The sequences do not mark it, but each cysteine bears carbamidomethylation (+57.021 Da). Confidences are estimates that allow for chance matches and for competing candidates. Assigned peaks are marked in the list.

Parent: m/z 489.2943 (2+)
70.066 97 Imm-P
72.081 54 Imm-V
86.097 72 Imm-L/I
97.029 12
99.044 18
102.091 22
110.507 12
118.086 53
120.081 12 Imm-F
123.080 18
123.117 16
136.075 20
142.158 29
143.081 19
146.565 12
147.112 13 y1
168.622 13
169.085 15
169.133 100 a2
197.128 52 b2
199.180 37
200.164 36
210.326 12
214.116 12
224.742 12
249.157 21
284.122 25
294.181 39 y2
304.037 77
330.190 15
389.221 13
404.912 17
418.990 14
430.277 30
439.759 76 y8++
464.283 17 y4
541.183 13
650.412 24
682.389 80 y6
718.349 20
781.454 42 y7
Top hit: VPVAFGLFK
Estimated confidence: 0.99
Formula: C50H76N10O10
Theoretical neutral mass: 976.5746 Da
Share of listed intensity explained: 51%
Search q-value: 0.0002
From protein: EF-1 guanine nucleotide exchange domain-containing protein (TGME49_219140, A0A125YHV2)
Location: 114-122
Neutral mass: 976.574 Da
Residues the ladder does not order: A4-F5, G6-L7

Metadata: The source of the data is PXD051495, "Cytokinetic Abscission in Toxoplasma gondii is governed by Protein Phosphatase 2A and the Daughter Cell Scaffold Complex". Sample organism: Toxoplasma gondii. Peptides were generated by digestion with trypsin. Acquisition instrument: Q Exactive HF.